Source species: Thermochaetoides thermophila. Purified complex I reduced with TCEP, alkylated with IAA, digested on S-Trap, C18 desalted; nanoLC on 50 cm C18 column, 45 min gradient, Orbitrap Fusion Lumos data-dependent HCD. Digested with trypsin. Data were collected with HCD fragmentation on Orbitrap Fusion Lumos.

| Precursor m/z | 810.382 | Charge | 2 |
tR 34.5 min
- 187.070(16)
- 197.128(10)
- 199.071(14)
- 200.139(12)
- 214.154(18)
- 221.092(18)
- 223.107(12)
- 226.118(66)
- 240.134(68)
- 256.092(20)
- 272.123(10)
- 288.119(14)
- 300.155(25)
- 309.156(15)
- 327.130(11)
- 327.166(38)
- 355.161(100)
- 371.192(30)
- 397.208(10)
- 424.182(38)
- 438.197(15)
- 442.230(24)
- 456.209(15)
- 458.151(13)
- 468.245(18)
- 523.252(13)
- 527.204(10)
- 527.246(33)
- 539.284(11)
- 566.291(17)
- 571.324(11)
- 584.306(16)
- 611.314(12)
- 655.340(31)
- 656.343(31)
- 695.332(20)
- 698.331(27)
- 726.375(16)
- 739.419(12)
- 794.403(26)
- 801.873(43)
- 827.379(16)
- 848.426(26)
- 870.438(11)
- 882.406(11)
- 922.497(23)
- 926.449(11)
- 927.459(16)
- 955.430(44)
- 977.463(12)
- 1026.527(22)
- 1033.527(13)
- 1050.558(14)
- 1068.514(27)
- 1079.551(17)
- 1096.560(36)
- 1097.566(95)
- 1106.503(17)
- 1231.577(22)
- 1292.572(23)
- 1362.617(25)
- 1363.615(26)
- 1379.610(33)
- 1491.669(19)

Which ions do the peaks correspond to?
698.331 y6
827.379 y7
955.430 y8
1068.514 y9
1231.577 y10
1362.617 y11
1491.669 y12
240.134 b2-H2O
801.873 parent-NH3++
1363.615 y11 iso1

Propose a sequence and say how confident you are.
KEMYLQESSAFMR
ID confidence: confident, 99%
Probably mixed in: QLSGEEEGSEIWTR [z=2] - y7 848.426, y8 977.463, y11 1292.572, y12 1379.610